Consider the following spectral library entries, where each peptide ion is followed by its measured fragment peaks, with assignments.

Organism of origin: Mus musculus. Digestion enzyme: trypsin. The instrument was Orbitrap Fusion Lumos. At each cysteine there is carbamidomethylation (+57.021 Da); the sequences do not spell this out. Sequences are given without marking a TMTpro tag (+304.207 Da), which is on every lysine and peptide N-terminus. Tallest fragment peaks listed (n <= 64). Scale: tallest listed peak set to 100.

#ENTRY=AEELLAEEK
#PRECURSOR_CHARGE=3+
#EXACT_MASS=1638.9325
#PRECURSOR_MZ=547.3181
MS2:
Masse 110.071 Int. 5
Masse 120.081 Int. 2
Masse 136.076 Int. 3
Masse 155.081 Int. 2
Masse 157.133 Int. 3 <int LA-CO>
Masse 173.092 Int. 7 <int AE-CO>
Masse 183.113 Int. 2
Masse 185.128 Int. 3 <int LA>
Masse 195.076 Int. 2
Masse 201.087 Int. 8 <int AE>
Masse 201.123 Int. 4
Masse 213.087 Int. 2
Masse 226.163 Int. 3 <y1^2+>
Masse 230.170 Int. 10
Masse 232.177 Int. 2
Masse 241.082 Int. 5 <int EE-H2O>
Masse 259.092 Int. 2 <int EE>
Masse 305.214 Int. 13 <cleaved tag>
Masse 317.672 Int. 2
Masse 323.225 Int. 2
Masse 348.256 Int. 2 <a1>
Masse 359.705 Int. 2
Masse 374.213 Int. 2
Masse 376.252 Int. 8 <b1>
Masse 388.288 Int. 5
Masse 390.303 Int. 2
Masse 406.262 Int. 3
Masse 418.298 Int. 5
Masse 433.273 Int. 2
Masse 434.257 Int. 9
Masse 434.276 Int. 3
Masse 450.317 Int. 3
Masse 451.320 Int. 52 <y1>
Masse 461.304 Int. 2
Masse 505.294 Int. 16 <b2>
Masse 519.346 Int. 3
Masse 562.351 Int. 13 <y2-H2O>
Masse 580.362 Int. 28 <y2>
Masse 581.344 Int. 4
Masse 606.341 Int. 9 <a3>
Masse 633.333 Int. 6
Masse 634.336 Int. 97 <b3>
Masse 691.394 Int. 7 <y3-H2O>
Masse 709.404 Int. 21 <y3>
Masse 719.425 Int. 12 <a4>
Masse 729.409 Int. 3 <b4-H2O>
Masse 746.418 Int. 5
Masse 747.420 Int. 100 <b4>
Masse 762.430 Int. 2 <y4-H2O>
Masse 780.441 Int. 19 <y4>
Masse 832.508 Int. 2 <a5>
Masse 838.563 Int. 17
Masse 860.504 Int. 15 <b5>
Masse 931.540 Int. 4 <b6>
Masse 933.515 Int. 2
Masse 936.525 Int. 3
Masse 938.532 Int. 4
Masse 942.556 Int. 2
Masse 1055.639 Int. 2
Masse 1070.685 Int. 8
Masse 1098.680 Int. 21
Masse 1183.770 Int. 4
Masse 1211.764 Int. 7
Masse 1339.821 Int. 4
//
Est. probability: 99%

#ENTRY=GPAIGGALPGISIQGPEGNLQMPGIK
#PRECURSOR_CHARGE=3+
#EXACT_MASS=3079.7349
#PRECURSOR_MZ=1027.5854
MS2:
Masse 110.071 Int. 10
Masse 120.080 Int. 12
Masse 136.075 Int. 10
Masse 155.081 Int. 15 <int PG>
Masse 159.091 Int. 4
Masse 167.081 Int. 4
Masse 175.119 Int. 12
Masse 181.587 Int. 14
Masse 183.149 Int. 4
Masse 186.087 Int. 4 <int QG>
Masse 199.107 Int. 4 <int PE-CO>
Masse 201.123 Int. 5 <int IS>
Masse 212.103 Int. 4
Masse 227.102 Int. 11 <int PE>
Masse 230.170 Int. 24
Masse 232.176 Int. 5
Masse 240.170 Int. 6
Masse 242.149 Int. 4 <int IQ>
Masse 262.151 Int. 13
Masse 266.111 Int. 9 <int GPE-H2O>
Masse 268.165 Int. 8 <int LPG>
Masse 284.124 Int. 9 <int GPE>
Masse 305.214 Int. 24 <cleaved tag>
Masse 322.207 Int. 5
Masse 323.224 Int. 9
Masse 337.186 Int. 16
Masse 355.197 Int. 9 <int PGIS>
Masse 362.235 Int. 15 <b1>
Masse 376.251 Int. 4
Masse 379.230 Int. 12
Masse 388.287 Int. 8
Masse 404.282 Int. 4
Masse 409.732 Int. 4
Masse 418.298 Int. 6
Masse 451.319 Int. 55 <y1>
Masse 502.330 Int. 7 <a3>
Masse 530.325 Int. 33 <b3>
Masse 551.245 Int. 5
Masse 564.403 Int. 10 <y2>
Masse 566.218 Int. 4
Masse 568.273 Int. 4
Masse 590.347 Int. 7
Masse 596.340 Int. 4 <int PGISIQ>
Masse 615.415 Int. 10 <a4>
Masse 621.424 Int. 17 <y3>
Masse 643.409 Int. 31 <b4>
Masse 679.304 Int. 8
Masse 689.415 Int. 9
Masse 700.430 Int. 18 <b5>
Masse 717.477 Int. 4
Masse 718.477 Int. 100 <y4>
Masse 757.452 Int. 27 <b6>
Masse 800.494 Int. 16 <a7>
Masse 818.454 Int. 4
Masse 827.483 Int. 4
Masse 828.489 Int. 74 <b7>
Masse 849.517 Int. 23 <y5>
Masse 913.576 Int. 14 <a8>
Masse 941.571 Int. 71 <b8>
Masse 946.519 Int. 4
Masse 977.575 Int. 5 <y6>
Masse 1095.647 Int. 10 <b10>
Masse 1208.734 Int. 4 <b11>
Masse 1296.765 Int. 4
//
Est. probability: 99%

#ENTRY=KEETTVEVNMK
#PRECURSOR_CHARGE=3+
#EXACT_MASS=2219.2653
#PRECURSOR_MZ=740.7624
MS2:
Masse 110.071 Int. 23
Masse 136.075 Int. 7
Masse 173.149 Int. 7
Masse 175.118 Int. 10
Masse 201.123 Int. 7
Masse 230.170 Int. 73
Masse 232.176 Int. 16
Masse 248.193 Int. 10
Masse 249.098 Int. 7
Masse 305.214 Int. 49 <cleaved tag>
Masse 323.224 Int. 24
Masse 355.263 Int. 6
Masse 362.235 Int. 6
Masse 388.287 Int. 27
Masse 404.282 Int. 6
Masse 424.287 Int. 15
Masse 451.319 Int. 80 <y1>
Masse 452.282 Int. 21
Masse 468.276 Int. 5
Masse 484.306 Int. 7
Masse 498.304 Int. 13 <b3^2+>
Masse 531.381 Int. 6
Masse 548.828 Int. 10 <b4^2+>
Masse 553.328 Int. 9
Masse 564.331 Int. 8
Masse 577.339 Int. 10
Masse 581.325 Int. 19
Masse 582.359 Int. 18 <y2>
Masse 582.393 Int. 15
Masse 599.352 Int. 19 <b5^2+>
Masse 623.367 Int. 12
Masse 634.889 Int. 12
Masse 639.880 Int. 7 <b6-H2O^2+>
Masse 647.440 Int. 8
Masse 667.374 Int. 7
Masse 695.366 Int. 19
Masse 696.403 Int. 28 <y3>
Masse 737.517 Int. 7 <b1>
Masse 762.938 Int. 6 <b8^2+>
Masse 786.432 Int. 22
Masse 795.470 Int. 13 <y4>
Masse 819.963 Int. 14 <b9^2+>
Masse 830.433 Int. 7
Masse 858.430 Int. 11
Masse 900.475 Int. 11
Masse 915.450 Int. 7
Masse 924.513 Int. 14 <y5>
Masse 1029.515 Int. 12
Masse 1030.477 Int. 27
Masse 1031.076 Int. 7
Masse 1197.695 Int. 8 <b5>
Masse 1268.677 Int. 7
Masse 1270.688 Int. 16
Masse 1296.764 Int. 19 <b6>
Masse 1305.654 Int. 7
Masse 1307.642 Int. 8
Masse 1320.656 Int. 19
Masse 1324.666 Int. 100
Masse 1425.807 Int. 39 <b7>
Masse 1769.225 Int. 6
Masse 1908.006 Int. 6
Masse 1910.026 Int. 9
Masse 2046.134 Int. 10
Masse 2064.150 Int. 22
//
Est. probability: 99%

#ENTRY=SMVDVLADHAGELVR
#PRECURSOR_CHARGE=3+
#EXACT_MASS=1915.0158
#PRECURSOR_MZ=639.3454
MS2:
Masse 110.071 Int. 27 <imm H>
Masse 120.080 Int. 15
Masse 136.075 Int. 8
Masse 158.092 Int. 4 <y1-NH3>
Masse 159.091 Int. 5
Masse 175.119 Int. 21 <y1>
Masse 185.164 Int. 3
Masse 187.107 Int. 4 <int VD-CO>
Masse 209.103 Int. 5 <int HA>
Masse 215.102 Int. 6 <int VD>
Masse 225.098 Int. 3 <int DH-CO>
Masse 230.170 Int. 13
Masse 253.093 Int. 5 <int DH>
Masse 300.155 Int. 4 <int LAD>
Masse 305.214 Int. 18 <cleaved tag>
Masse 321.209 Int. 5
Masse 323.225 Int. 8
Masse 324.130 Int. 6 <int ADH>
Masse 362.237 Int. 8
Masse 387.271 Int. 6 <y3>
Masse 388.289 Int. 12
Masse 392.246 Int. 12 <b1>
Masse 404.281 Int. 3
Masse 418.298 Int. 8
Masse 433.273 Int. 3
Masse 451.319 Int. 31
Masse 509.304 Int. 4
Masse 510.307 Int. 7
Masse 519.310 Int. 4
Masse 523.286 Int. 24 <b2>
Masse 540.793 Int. 4 <y10^2+>
Masse 548.373 Int. 24
Masse 562.351 Int. 4
Masse 564.403 Int. 4
Masse 580.341 Int. 4
Masse 581.360 Int. 4
Masse 590.346 Int. 8
Masse 611.354 Int. 10
Masse 622.354 Int. 11 <b3>
Masse 636.832 Int. 4 <b9^2+>
Masse 644.372 Int. 41 <y6>
Masse 652.398 Int. 9
Masse 693.354 Int. 6
Masse 694.314 Int. 3
Masse 736.379 Int. 5
Masse 737.381 Int. 100 <b4>
Masse 765.481 Int. 8
Masse 781.430 Int. 68 <y7>
Masse 808.455 Int. 4 <a5>
Masse 836.449 Int. 42 <b5>
Masse 896.456 Int. 23 <y8>
Masse 949.533 Int. 7 <b6>
Masse 967.493 Int. 39 <y9>
Masse 1020.567 Int. 4 <b7>
Masse 1080.577 Int. 19 <y10>
Masse 1120.628 Int. 3
Masse 1135.595 Int. 15 <b8>
Masse 1136.735 Int. 11
Masse 1145.662 Int. 31
Masse 1179.645 Int. 4 <y11>
Masse 1265.775 Int. 15
Masse 1294.669 Int. 9 <y12>
Masse 1476.916 Int. 4
Masse 1691.009 Int. 9
//
Est. probability: 99%

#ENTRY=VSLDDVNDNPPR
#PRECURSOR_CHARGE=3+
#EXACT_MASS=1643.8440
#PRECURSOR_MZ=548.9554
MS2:
Masse 110.071 Int. 13
Masse 115.086 Int. 3
Masse 120.080 Int. 7
Masse 136.075 Int. 4
Masse 148.856 Int. 5
Masse 148.865 Int. 7
Masse 148.876 Int. 6
Masse 148.887 Int. 4
Masse 148.889 Int. 4
Masse 167.081 Int. 10
Masse 173.128 Int. 4
Masse 175.071 Int. 6
Masse 175.119 Int. 17 <y1>
Masse 184.108 Int. 10
Masse 187.107 Int. 5
Masse 212.103 Int. 45
Masse 225.110 Int. 8
Masse 230.077 Int. 5
Masse 230.170 Int. 19
Masse 234.123 Int. 5
Masse 255.145 Int. 3 <y2-NH3>
Masse 270.144 Int. 9
Masse 272.171 Int. 7 <y2>
Masse 305.214 Int. 22 <cleaved tag>
Masse 314.150 Int. 7
Masse 323.225 Int. 9
Masse 339.692 Int. 8
Masse 352.198 Int. 12 <y3-NH3>
Masse 359.171 Int. 7
Masse 369.224 Int. 29 <y3>
Masse 371.119 Int. 5
Masse 376.251 Int. 4
Masse 376.288 Int. 7 <a1>
Masse 388.287 Int. 12
Masse 396.732 Int. 22
Masse 404.282 Int. 25 <b1>
Masse 405.245 Int. 36
Masse 418.298 Int. 4
Masse 451.319 Int. 100
Masse 466.240 Int. 6 <y4-NH3>
Masse 473.304 Int. 10 <b2-H2O>
Masse 483.267 Int. 35 <y4>
Masse 491.314 Int. 29 <b2>
Masse 516.830 Int. 6
Masse 522.357 Int. 12
Masse 532.342 Int. 7
Masse 598.294 Int. 11 <y5>
Masse 598.388 Int. 73
Masse 604.397 Int. 11 <b3>
Masse 608.372 Int. 5
Masse 655.365 Int. 3
Masse 695.309 Int. 7 <y6-NH3>
Masse 695.404 Int. 25
Masse 712.336 Int. 31 <y6>
Masse 712.431 Int. 56
Masse 719.425 Int. 12 <b4>
Masse 723.304 Int. 4
Masse 792.457 Int. 5
Masse 809.483 Int. 38
Masse 811.404 Int. 4 <y7>
Masse 833.448 Int. 4
Masse 834.451 Int. 49 <b5>
Masse 877.534 Int. 4
Masse 1095.735 Int. 13
//
Est. probability: 99%